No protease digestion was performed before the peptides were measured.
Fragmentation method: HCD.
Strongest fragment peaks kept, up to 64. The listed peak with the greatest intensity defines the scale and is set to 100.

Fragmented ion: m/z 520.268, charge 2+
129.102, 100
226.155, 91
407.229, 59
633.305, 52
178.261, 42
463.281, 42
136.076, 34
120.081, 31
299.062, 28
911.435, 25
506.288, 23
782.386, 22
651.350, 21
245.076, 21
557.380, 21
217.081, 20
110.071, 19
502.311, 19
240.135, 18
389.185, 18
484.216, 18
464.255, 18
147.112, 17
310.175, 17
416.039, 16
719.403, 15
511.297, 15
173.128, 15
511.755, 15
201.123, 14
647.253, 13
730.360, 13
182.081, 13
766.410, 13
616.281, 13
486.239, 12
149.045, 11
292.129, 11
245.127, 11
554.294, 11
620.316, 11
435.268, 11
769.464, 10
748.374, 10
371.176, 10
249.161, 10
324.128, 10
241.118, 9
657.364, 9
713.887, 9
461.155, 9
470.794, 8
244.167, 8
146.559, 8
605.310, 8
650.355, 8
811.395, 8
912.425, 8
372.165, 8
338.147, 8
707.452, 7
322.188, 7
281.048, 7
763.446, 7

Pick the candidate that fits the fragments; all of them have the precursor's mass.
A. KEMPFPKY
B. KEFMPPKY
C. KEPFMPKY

The answer is A, KEMPFPKY. Matched b and y ions: 11 for A, 7 for B and 7 for C.

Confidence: 99%
Marked peaks: immonium F (120.081), immonium Y (136.076), y1 (182.081), b2-H2O (240.135), b2-NH3 (241.118), y2 (310.175), b3-H2O (371.176), b3-NH3 (372.165), b3 (389.185), y3 (407.229), b4 (486.239), p-NH3++ (511.755), y4 (554.294), a5 (605.310), b5-NH3 (616.281), b5 (633.305), y5 (651.350), b6 (730.360), y6 (782.386), y7 (911.435)